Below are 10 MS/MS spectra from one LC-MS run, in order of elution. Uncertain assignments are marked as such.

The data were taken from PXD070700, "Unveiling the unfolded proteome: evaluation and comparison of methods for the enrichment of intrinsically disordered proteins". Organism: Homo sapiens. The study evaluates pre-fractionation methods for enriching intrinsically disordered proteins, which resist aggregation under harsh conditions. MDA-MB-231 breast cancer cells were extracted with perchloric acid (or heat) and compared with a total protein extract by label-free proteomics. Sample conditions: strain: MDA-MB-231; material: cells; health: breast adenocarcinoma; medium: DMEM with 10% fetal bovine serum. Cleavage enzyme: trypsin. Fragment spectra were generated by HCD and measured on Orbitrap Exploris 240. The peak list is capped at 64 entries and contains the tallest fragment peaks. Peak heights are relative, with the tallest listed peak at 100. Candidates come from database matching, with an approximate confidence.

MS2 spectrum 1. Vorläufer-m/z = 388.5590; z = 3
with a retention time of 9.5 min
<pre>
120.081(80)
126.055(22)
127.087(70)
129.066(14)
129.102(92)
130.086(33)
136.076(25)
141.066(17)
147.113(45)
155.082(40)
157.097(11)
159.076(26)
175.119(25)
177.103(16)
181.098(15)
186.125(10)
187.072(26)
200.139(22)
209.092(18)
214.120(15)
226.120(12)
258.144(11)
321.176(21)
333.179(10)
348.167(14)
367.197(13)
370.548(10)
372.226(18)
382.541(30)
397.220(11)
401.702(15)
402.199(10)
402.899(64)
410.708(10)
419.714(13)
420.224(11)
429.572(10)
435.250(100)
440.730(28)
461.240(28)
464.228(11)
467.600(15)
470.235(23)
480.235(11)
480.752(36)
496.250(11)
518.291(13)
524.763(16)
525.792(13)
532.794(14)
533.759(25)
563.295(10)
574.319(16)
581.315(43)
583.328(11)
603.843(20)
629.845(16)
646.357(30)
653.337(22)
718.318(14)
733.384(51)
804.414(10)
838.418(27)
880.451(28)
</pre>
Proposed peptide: LGISFQPVFR
Estimated probability: 0.90
PTMs: none; Taxon: Homo sapiens; Neutral mass: 1162.655 Da
Marked peaks: 120.081 [imm(F)], 646.357 [b6], 880.451 [y7], 440.730 [y7^2], 175.119 [y1], 525.792 [y9^2], 518.291 [b5], 397.220 [y6^2]

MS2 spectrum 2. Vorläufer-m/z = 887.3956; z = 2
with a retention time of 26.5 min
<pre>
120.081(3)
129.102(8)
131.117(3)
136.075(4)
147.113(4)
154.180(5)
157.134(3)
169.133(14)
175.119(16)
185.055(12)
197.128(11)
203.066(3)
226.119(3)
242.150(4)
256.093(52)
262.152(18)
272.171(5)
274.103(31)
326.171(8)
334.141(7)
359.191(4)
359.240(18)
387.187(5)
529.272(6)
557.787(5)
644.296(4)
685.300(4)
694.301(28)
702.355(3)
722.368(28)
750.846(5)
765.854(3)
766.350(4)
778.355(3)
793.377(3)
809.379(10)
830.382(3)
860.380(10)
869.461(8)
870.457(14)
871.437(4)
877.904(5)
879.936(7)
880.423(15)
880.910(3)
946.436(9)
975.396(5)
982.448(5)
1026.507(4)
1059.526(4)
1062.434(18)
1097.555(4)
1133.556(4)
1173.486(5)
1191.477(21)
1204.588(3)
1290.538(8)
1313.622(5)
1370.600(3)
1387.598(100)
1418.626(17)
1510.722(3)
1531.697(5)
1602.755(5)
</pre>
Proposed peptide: DSAIPVESDTDDEGAPR
Estimated probability: 0.99
PTMs: none; Taxon: Homo sapiens; Neutral mass: 1772.777 Da
Marked peaks: 1387.598 [y13], 256.093 [b3-H2O], 274.103 [b3], 694.301 [y13^2], 1191.477 [y11], 1062.434 [y10], 175.119 [y1], 169.133 [int(PV-CO)], 185.055 [b2-H2O], 197.128 [int(PV)], 860.380 [y8], 1290.538 [y12], 326.171 [int(PVE)], 529.272 [y5], 272.171 [y2], 387.187 [b4], 975.396 [y9], 750.846 [y14^2], 644.296 [y6], 359.191 [a4], 685.300 [y13-H2O^2], 226.119 [int(GAP)], 203.066 [b2]

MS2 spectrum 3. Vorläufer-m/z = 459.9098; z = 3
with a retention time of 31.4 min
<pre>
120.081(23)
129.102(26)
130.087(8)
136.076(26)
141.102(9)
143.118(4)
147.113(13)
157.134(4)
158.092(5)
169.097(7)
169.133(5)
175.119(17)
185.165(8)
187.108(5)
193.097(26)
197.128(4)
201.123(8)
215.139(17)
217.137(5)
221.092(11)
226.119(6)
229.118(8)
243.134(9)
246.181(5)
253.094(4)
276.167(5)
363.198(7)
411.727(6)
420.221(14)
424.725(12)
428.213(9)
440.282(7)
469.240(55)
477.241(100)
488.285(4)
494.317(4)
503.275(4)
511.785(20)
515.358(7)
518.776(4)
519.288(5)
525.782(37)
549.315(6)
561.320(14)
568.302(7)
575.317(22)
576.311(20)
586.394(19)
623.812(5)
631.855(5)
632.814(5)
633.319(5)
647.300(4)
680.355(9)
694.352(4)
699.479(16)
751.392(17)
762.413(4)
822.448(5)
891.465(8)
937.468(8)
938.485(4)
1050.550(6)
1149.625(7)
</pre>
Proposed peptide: LELMEKDLC(+57.02)VK
Estimated probability: 0.99
PTMs: carbamidomethylation on C9; Taxon: Homo sapiens; Neutral mass: 1376.708 Da
Marked peaks: 469.240 [b4-H2O], 129.102 [y1-H2O], 215.139 [a2], 147.113 [y1], 243.134 [b2], 130.087 [y1-NH3], 891.465 [y7], 568.302 [y9^2], 623.812 [y10-H2O^2], 633.319 [y10^2 M+1], 632.814 [y10^2], 246.181 [y2], 519.288 [y4], 762.413 [y6]
Probably co-isolated: LDKSQIHDIVLVGGSTR, 4+, precursor 460.26. Ions: 175.119 [y1], 229.118 [b2], 276.167 [y2], 363.198 [y3], 420.221 [y4], 477.241 [y5], 576.311 [y6], 822.448 [b7], 937.468 [b8], 1149.625 [b10]

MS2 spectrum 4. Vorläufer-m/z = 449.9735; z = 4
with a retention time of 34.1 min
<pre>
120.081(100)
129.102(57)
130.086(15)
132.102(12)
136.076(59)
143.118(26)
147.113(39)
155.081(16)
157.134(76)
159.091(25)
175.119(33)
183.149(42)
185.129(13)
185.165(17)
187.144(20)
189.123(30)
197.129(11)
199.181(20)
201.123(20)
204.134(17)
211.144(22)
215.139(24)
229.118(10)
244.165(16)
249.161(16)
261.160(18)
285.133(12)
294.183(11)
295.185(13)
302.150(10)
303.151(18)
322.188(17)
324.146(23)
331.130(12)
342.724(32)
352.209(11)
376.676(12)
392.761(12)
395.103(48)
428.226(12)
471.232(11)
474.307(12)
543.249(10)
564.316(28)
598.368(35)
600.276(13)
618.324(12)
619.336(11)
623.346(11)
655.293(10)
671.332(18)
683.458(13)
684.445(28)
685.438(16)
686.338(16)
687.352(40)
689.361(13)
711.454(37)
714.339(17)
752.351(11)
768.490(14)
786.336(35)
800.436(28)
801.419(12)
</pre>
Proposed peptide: AIWHAFTALDQDHSGK
Estimated probability: 0.90
PTMs: none; Taxon: Homo sapiens; Neutral mass: 1795.865 Da
Marked peaks: 120.081 [imm(F)], 157.134 [a2], 129.102 [y1-H2O], 147.113 [y1], 786.336 [y7], 159.091 [imm(W)], 204.134 [y2], 130.086 [y1-NH3], 185.129 [b2], 428.226 [y4], 543.249 [y5]

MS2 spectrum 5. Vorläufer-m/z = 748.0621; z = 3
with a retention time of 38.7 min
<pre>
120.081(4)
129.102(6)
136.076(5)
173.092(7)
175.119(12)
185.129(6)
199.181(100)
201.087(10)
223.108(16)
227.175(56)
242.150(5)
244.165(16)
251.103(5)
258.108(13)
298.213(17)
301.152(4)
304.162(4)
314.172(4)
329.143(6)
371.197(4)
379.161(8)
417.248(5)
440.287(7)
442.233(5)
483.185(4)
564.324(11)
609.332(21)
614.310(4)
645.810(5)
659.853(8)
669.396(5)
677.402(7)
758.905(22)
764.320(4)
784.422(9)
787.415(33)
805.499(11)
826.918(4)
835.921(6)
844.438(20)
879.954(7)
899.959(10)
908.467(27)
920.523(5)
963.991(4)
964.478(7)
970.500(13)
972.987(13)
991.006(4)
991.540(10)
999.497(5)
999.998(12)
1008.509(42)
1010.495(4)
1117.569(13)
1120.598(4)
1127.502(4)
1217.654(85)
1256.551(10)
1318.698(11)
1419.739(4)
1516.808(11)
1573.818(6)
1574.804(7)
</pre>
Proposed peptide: IIAEGANGPTTPEADKIFLER
Estimated probability: 0.99
PTMs: none; Neutral mass: 2241.164 Da
Marked peaks: 199.181 [a2], 1217.654 [y10], 227.175 [b2], 1008.509 [y19^2], 787.415 [y14^2], 908.467 [y17^2], 758.905 [y13^2], 609.332 [y10^2], 844.438 [y15^2], 298.213 [b3], 972.987 [y18^2], 258.108 [int(AEG)], 175.119 [y1], 999.998 [y19-NH3^2], 1516.808 [y13], 805.499 [y6], 1318.698 [y11], 899.959 [y17-NH3^2], 201.087 [int(AE)], 659.853 [y11^2], 964.478 [y18-NH3^2], 879.954 [y16^2], 173.092 [int(AE-CO)], 677.402 [y5], 329.143 [int(AEGA)], 185.129 [int(IA)], 1573.818 [y14], 835.921 [y15-NH3^2], 920.523 [y7], 999.497 [y19-H2O^2], 417.248 [y3], 963.991 [y18-H2O^2], 120.081 [imm(F)], 1419.739 [y12], 1120.598 [y9], 314.172 [int(IAE)], 304.162 [y2]
Probably co-isolated: SYQFWDTQPVPK, 2+, precursor 748.37. Ions: 244.165 [y2], 251.103 [b2], 379.161 [b3], 440.287 [y4], 669.396 [y6], 784.422 [y7], 970.500 [y8], 1117.569 [y9]

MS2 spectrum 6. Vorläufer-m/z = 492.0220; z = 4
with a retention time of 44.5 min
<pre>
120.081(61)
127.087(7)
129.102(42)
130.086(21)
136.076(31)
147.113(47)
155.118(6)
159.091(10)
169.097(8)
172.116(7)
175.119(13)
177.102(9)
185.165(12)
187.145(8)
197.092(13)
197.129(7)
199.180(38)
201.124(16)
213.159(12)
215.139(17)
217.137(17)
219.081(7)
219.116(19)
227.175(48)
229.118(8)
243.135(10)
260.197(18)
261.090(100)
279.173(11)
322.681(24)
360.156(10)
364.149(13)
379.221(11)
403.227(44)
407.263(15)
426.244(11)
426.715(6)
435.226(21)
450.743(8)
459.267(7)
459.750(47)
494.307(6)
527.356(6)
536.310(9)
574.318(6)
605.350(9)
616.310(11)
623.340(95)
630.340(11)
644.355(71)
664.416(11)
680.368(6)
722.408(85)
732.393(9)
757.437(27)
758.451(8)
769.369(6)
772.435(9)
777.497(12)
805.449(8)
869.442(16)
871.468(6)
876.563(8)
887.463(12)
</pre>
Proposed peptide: MIKNEVDMQVLHLLGPK
Estimated probability: 0.90
PTMs: none; Taxon: Homo sapiens; Neutral mass: 1964.059 Da
Marked peaks: 147.113 [y1], 129.102 [y1-H2O], 130.086 [y1-NH3], 217.137 [a2], 777.497 [y7], 616.310 [b5], 379.221 [y10^3], 664.416 [y6], 876.563 [y8], 574.318 [y15^3], 527.356 [y5], 494.307 [y9-NH3^2]

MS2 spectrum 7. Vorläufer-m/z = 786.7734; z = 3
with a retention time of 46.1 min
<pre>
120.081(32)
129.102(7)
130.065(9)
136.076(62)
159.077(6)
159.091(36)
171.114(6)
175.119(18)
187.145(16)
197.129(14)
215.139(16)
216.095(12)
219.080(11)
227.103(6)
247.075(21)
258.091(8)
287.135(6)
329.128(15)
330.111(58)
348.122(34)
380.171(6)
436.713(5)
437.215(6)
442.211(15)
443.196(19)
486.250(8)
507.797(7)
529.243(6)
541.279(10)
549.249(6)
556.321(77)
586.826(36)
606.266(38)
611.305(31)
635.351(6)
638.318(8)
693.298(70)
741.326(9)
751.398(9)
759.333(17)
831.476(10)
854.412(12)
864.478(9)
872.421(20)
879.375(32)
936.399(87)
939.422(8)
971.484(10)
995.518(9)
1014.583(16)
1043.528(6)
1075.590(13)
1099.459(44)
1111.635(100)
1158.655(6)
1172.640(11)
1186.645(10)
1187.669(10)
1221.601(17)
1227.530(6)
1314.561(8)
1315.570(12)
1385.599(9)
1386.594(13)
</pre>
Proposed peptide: RPPPAPPVTVSSPPFPVPVYTR
Estimated probability: 0.60
Alternatives: something else, probability 0.40
Neutral mass: 2357.298 Da
Marked peaks: 136.076 [imm(Y)], 586.826 [y10^2], 120.081 [imm(F)], 175.119 [y1], 1075.590 [y9], 1172.640 [y10], 831.476 [y7], 1186.645 [b12], 1158.655 [a12], 635.351 [y5]

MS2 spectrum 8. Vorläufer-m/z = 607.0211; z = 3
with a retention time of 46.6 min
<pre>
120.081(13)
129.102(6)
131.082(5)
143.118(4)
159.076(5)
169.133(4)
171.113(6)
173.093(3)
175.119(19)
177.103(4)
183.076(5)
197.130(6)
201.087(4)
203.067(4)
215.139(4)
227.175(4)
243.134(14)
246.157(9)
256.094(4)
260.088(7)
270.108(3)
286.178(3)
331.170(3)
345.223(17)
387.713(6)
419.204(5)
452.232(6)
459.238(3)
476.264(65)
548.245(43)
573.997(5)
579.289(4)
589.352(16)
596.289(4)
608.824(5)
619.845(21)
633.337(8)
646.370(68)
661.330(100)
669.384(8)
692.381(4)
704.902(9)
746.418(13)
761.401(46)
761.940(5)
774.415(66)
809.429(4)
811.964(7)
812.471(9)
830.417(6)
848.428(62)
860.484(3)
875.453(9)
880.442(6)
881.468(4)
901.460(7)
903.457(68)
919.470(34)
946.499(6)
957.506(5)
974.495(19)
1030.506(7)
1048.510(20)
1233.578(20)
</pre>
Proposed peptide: VPTLAVPAISLPDDVRR
Estimated probability: 0.90
PTMs: none; Taxon: Homo sapiens; Neutral mass: 1818.041 Da
Marked peaks: 619.845 [y11^2], 175.119 [y1], 812.471 [y15^2 M+1], 704.902 [y13^2], 669.384 [y12^2], 811.964 [y15^2], 197.130 [b2], 573.997 [y16^3], 957.506 [y8], 169.133 [a2], 860.484 [y16^2]
Probably co-isolated: RFDEILEASDGIMVAR, 3+, precursor 607.98. Ions: 246.157 [y2], 345.223 [y3], 419.204 [b3], 476.264 [y4], 548.245 [b4], 589.352 [y5], 646.370 [y6], 661.330 [b5], 761.401 [y7], 774.415 [b6], 848.428 [y8], 903.457 [b7], 919.470 [y9], 974.495 [b8], 1048.510 [y10], 1233.578 [b11]

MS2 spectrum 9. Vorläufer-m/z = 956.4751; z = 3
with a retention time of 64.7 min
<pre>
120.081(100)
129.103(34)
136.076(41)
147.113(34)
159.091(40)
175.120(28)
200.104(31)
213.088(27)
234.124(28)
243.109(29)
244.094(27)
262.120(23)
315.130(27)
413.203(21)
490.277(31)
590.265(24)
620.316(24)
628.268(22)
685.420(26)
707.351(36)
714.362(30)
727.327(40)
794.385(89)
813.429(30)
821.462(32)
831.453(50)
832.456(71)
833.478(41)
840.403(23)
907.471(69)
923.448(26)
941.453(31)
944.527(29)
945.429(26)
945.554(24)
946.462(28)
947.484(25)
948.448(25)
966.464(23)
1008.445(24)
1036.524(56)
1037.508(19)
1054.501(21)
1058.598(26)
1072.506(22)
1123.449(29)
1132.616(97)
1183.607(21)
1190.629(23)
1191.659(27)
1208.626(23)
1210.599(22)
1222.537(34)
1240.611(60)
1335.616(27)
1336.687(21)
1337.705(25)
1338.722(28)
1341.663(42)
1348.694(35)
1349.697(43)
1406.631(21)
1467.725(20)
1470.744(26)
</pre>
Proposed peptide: NQFQAFTQPATDGLSEPDVFAIAPFR
Estimated probability: 0.90
PTMs: none; Taxon: Homo sapiens; Neutral mass: 2866.403 Da
Marked peaks: 120.081 [imm(F)], 1132.616 [y10], 1349.697 [y12 M+1], 1348.694 [y12], 821.462 [y7], 490.277 [y4], 243.109 [b2], 175.120 [y1], 1406.631 [b13]

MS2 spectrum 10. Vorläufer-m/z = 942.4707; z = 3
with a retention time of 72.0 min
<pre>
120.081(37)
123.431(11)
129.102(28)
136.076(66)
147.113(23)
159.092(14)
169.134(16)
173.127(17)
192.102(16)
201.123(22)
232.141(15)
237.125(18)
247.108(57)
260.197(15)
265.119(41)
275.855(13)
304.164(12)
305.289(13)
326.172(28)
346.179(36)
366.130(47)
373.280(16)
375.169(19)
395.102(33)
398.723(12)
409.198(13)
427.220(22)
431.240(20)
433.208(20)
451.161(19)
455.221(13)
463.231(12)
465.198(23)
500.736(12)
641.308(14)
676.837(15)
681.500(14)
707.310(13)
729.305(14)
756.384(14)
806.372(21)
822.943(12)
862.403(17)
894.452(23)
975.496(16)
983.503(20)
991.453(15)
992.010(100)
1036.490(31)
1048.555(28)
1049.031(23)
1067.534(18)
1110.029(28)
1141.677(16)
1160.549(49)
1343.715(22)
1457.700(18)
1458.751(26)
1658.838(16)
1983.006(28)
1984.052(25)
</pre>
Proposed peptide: YTVSYDIPVETVDSNLM(+15.99)SHADVIIK
Estimated probability: 0.90
PTMs: oxidation on M17; Taxon: Homo sapiens; Neutral mass: 2824.390 Da
Marked peaks: 136.076 [imm(Y)], 247.108 [b2-H2O], 366.130 [int(SYD)], 265.119 [b2], 346.179 [b3-H2O], 326.172 [int(DIP)], 129.102 [y1-H2O], 1458.751 [y13], 147.113 [y1], 894.452 [y16^2], 465.198 [int(VSYD)], 1049.031 [y19^2], 427.220 [int(PVET)], 1343.715 [y12], 983.503 [y18-H2O^2], 433.208 [b4-H2O], 375.169 [int(NLM(+15.99))], 237.125 [a2], 373.280 [y3], 1658.838 [y15], 260.197 [y2], 729.305 [b6]